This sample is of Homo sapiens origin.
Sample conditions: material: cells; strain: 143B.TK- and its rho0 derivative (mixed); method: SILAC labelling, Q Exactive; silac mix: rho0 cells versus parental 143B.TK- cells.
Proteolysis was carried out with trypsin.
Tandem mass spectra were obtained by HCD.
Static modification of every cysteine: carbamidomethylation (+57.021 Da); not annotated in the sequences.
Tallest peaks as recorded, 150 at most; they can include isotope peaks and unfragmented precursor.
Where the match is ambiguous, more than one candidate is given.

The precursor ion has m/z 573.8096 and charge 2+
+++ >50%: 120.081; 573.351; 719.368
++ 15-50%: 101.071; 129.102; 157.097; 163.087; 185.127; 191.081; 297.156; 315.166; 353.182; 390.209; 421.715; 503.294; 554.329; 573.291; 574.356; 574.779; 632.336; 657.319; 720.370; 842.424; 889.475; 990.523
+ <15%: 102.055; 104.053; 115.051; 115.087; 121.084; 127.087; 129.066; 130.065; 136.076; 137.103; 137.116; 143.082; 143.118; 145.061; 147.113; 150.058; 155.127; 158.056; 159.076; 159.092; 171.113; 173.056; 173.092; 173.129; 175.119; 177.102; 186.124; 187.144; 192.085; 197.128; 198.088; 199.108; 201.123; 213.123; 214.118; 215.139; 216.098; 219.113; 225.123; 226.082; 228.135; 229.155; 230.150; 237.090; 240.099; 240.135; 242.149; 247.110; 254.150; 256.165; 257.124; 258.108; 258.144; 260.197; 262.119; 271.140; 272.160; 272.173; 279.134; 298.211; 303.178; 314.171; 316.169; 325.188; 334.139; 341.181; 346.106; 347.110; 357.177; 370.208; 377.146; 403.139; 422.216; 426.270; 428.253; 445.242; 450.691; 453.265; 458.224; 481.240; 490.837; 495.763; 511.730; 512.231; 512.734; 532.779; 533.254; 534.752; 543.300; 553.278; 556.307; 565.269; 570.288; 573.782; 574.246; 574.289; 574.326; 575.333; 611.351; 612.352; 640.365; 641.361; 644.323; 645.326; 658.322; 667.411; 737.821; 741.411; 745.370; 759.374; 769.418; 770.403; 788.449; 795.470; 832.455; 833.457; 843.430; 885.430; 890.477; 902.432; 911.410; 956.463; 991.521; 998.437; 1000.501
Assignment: (+43.01)-LTGLSEISQR (firm, 99%)
Modifications: carbamylation on the N-terminus
Molecular formula: C47H83N15O18
Monoisotopic mass: 1145.6041 Da
Precursor error: +0.5 ppm
Matched intensity: 32%
Backbone bonds with an ion: 9 of 9
Protein match: Dedicator of cytokinesis protein 10 (DOCK10, Q96BY6)
Protein positions: 1903-1912
Organism: Homo sapiens
Neutral mass: 1145.605 Da
Ion assignments:
Imm-Q 101.07
Imm-E 102.06
a1 129.10
b1 157.10
y1 175.12
a2 230.15
b2-H2O 240.14
TGL-H2O internal 254.15
b2 258.14
TGL internal 272.16
b3-H2O 297.16
y2 303.18
b3 315.17
b3 isotope 316.17
y3 390.21
b4 428.25
y8++ 445.24
EISQ internal 458.22
y9++ 495.76
y4 503.29
y5 632.34
b6 644.32
b6 isotope 645.33
y6 719.37
y6 isotope 720.37
y7 832.46
y7 isotope 833.46
y8 889.48
y8 isotope 890.48
y9 990.52
y9 isotope 991.52